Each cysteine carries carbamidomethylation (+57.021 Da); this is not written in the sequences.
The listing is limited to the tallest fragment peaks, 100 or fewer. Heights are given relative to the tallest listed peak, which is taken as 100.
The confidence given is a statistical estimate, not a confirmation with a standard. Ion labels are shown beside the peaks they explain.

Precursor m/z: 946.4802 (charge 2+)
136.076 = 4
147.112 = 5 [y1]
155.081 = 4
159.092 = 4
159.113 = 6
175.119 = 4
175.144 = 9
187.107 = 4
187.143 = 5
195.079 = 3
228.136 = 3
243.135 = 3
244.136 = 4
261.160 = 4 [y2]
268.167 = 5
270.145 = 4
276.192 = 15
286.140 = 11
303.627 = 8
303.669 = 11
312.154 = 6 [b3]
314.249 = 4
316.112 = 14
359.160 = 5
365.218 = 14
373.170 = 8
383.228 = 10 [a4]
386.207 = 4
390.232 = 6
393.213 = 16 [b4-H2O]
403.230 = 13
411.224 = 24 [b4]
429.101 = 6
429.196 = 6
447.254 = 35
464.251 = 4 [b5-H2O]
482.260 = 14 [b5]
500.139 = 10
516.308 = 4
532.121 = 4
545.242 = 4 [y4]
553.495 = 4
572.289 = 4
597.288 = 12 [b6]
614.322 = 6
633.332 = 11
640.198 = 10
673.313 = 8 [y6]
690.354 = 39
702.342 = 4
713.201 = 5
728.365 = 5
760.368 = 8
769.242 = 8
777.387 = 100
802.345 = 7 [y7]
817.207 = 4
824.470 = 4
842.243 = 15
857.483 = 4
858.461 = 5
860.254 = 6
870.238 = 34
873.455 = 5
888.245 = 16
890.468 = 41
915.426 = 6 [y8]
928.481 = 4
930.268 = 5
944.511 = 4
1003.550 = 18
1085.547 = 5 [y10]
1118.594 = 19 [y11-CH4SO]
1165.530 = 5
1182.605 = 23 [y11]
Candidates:
1. (-17.03)-QISVADLPGLIEGAHM(+15.99)NK (very strong, 99%)
Mods: cyclisation to pyroglutamate on the N-terminus and oxidation on M16; Calculated monoisotopic mass: 1890.9509 Da; Share of listed intensity explained: 21%; Cleavages seen: 12 of 17; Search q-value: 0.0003; Taxon: Homo sapiens; Precursor neutral mass: 1890.946 Da

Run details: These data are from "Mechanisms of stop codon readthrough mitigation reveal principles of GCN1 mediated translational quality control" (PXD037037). Organisms in this study: Caenorhabditis elegans and Homo sapiens. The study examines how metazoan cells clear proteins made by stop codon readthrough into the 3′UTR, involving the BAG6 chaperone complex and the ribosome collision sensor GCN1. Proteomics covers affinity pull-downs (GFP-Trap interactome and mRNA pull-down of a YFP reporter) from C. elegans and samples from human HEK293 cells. Protein cleavage by trypsin. These are HCD spectra acquired on Q Exactive HF.